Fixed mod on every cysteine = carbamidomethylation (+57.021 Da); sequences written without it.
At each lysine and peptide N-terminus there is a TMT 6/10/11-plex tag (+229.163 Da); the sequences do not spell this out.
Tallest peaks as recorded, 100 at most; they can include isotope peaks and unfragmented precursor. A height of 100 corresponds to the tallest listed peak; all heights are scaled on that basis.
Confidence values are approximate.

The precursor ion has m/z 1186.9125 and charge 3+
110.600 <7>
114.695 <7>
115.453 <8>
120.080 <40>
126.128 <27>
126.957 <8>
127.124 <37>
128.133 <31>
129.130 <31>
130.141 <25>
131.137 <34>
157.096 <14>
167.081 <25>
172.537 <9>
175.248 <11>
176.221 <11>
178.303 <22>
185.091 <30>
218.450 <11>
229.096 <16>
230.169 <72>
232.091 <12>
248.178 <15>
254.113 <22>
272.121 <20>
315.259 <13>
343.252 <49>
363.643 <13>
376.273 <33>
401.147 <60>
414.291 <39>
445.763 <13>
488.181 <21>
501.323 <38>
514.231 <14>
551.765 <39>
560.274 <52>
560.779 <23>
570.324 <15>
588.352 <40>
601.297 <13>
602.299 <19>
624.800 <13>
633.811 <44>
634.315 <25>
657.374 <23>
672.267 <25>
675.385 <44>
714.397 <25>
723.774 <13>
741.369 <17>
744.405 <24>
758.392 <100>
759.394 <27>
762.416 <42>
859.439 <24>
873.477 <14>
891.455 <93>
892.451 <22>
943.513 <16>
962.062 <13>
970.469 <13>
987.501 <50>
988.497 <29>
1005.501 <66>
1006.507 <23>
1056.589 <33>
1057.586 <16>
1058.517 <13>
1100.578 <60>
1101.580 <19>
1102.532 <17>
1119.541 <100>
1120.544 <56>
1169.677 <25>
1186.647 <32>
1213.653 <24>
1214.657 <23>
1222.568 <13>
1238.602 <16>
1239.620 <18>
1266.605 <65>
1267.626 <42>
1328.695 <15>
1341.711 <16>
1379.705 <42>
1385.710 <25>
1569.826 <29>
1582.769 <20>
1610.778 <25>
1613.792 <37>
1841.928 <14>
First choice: IASSSSENNFLSGSPSSPMGDILQTPQFQM(+15.99)R (tentative, 55%); alternatively IASSSSENNFLSGSPSSPM(+15.99)GDILQTPQFQMR (speculative, 35%)
Protein match: Nuclear mitotic apparatus protein 1 (Numa1, E9Q7G0)
Protein's organism: Mus musculus
Marked peaks, assuming the first:
  343.252 b1
  414.291 b2
  501.323 b3
  588.352 b4
  675.385 b5
  762.416 b6
  891.455 b7
  1005.501 b8
  1119.541 b9
  1266.605 b10
  1379.705 b11
  1610.778 b14
  758.392 y6-CH4SO
  859.439 y7-CH4SO
  1100.578 y9-CH4SO
  1328.695 y11-CH4SO
  1385.710 y12-CH4SO
  1613.792 y14-CH4SO
  657.374 b5-H2O
  744.405 b6-H2O
  987.501 b8-H2O
  315.259 a1
  232.091 internal SGS
  254.113 internal SPS-H2O
  272.121 internal SPS
  401.147 internal PMGD
  514.231 internal PMGDI
  120.080 immonium F
  230.169 whole tag
  126.128 tag reporter
  127.124 tag reporter
  128.133 tag reporter
  129.130 tag reporter
  130.141 tag reporter
  131.137 tag reporter
  759.394 y6-CH4SO iso1
  892.451 b7 iso1
  988.497 b8-H2O iso1
  1006.507 b8 iso1
  1101.580 y9-CH4SO iso1
  1120.544 b9 iso1

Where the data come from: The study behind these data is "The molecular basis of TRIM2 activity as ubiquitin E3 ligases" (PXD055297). Species listed for the study: Homo sapiens and Mus musculus. The sample: method: TMT isobaric labelling, high pH reversed-phase fractionation, nanoLC-MS/MS DDA; fraction: fraction 3. Digested with trypsin. Fragmented using HCD.